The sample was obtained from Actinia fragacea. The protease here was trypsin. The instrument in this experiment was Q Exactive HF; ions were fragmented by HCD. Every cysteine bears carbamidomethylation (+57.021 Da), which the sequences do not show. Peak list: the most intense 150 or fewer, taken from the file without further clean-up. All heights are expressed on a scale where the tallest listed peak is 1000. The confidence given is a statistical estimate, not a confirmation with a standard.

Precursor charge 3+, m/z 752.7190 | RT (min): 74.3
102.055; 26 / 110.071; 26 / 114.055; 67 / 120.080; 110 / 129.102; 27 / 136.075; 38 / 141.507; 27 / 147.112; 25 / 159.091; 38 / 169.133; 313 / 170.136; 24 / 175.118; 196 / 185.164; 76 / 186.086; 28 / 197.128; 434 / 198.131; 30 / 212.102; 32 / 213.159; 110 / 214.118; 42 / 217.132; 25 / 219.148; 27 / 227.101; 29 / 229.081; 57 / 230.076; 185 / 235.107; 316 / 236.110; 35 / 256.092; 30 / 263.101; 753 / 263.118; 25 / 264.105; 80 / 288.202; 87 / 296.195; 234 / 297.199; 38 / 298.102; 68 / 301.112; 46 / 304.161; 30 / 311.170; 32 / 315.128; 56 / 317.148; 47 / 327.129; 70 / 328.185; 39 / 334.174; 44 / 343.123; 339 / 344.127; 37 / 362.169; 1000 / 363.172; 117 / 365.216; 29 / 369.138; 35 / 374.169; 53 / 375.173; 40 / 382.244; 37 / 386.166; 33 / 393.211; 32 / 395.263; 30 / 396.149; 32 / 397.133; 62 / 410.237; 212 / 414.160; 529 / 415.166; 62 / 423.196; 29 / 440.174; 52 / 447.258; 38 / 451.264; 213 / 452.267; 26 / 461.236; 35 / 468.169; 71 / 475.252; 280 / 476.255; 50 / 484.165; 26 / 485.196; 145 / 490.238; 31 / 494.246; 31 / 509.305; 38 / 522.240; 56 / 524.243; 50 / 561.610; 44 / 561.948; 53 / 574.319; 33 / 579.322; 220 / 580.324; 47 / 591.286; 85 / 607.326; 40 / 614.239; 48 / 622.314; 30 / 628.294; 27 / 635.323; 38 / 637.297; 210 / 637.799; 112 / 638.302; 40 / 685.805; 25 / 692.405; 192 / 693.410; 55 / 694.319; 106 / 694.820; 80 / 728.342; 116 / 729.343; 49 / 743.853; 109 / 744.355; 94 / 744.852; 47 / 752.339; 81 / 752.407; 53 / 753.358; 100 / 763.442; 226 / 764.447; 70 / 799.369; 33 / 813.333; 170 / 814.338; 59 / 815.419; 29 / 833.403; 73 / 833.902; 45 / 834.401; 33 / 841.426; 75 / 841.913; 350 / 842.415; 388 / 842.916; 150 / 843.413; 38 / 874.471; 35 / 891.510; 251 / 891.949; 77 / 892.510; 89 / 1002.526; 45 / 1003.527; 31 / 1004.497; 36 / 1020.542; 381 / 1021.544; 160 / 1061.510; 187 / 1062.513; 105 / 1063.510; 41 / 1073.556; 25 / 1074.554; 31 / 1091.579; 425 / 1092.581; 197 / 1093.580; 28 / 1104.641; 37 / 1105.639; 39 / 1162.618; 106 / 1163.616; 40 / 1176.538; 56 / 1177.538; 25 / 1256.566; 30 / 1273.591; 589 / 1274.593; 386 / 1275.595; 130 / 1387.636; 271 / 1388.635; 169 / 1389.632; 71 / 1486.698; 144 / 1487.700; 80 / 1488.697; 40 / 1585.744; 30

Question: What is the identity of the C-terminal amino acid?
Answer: R, that is, arginine.

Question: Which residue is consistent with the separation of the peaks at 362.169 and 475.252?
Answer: The interval measures 113.083 and matches leucine or isoleucine (L/I), residue mass 113.084.

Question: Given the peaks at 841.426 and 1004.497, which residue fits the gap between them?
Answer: The residue matching the gap of 163.071 is tyrosine (Y), residue mass 163.063.

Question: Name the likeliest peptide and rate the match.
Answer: DFVIVPVVNPDGYIHTWER (prob. 99%)

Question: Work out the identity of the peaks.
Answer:
b3 362.169
b2 263.101
y10 1273.591
int. VP 197.128
y14^2+ 13C 842.415
y10 13C 1274.593
y14^2+ 841.913
a2 235.107
int. VP-CO 169.133
b4 475.252
y11 1387.636
int. VPV 296.195
int. PVVN 410.237
y10^2+ 637.297
y1 175.118
y8 1061.510
y11 13C 1388.635
y14^2+ 13C2 842.916
y12 1486.698
y10 13C2 1275.595
b3 13C 363.172
y5 728.342
y10^2+ 13C 637.799
imm(F) 120.080
int. VI 213.159
y12^2+ 743.853
y11^2+ 694.319
y8 13C 1062.513
y12^2+ 13C 744.355
y4 591.286
y12 13C 1487.700
b2 13C 264.105
y11^2+ 13C 694.820
int. VI-CO 185.164
y6 841.426
y14-NH3^2+ 833.403
y11 13C2 1389.632
int. NPD 327.129
y9 1176.538
b4 13C 476.255
y5 13C 729.343
y12^2+ 13C2 744.852
y14-NH3^2+ 13C 833.902
a3 334.174
int. VN 214.118
y8 13C2 1063.510
y12 13C2 1488.697
y10^2+ 13C2 638.302
imm(W) 159.091
a4 447.258
imm(Y) 136.075
int. VPV 13C 297.199
y14^2+ 13C3 843.413
y7 1004.497
a2 13C 236.110
b5 574.319
y14-NH3^2+ 13C2 834.401
int. NP 212.102
int. VNP 311.170
y3 490.238
int. VPVV 395.263
int. VP 13C 198.131
y2 304.161
y10-NH3 1256.566
int. PVVNPD 622.314
y10-H2O^2+ 628.294
imm(E) 102.055
imm(H) 110.071
y11-NH3^2+ 685.805
y9 13C 1177.538
int. VP-CO 13C 170.136

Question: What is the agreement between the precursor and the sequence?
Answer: The calculated m/z equals 752.7198; accordingly, the error equals -1.0 ppm.

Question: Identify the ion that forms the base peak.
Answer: mz=362.169; ion=b3; description=the first 3 residues (DFV), charge 1+

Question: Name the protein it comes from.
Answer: Carboxypeptidase B-like (LOC116293345, A0A6P8HJR5, Actinia tenebrosa), residues 209 to 227.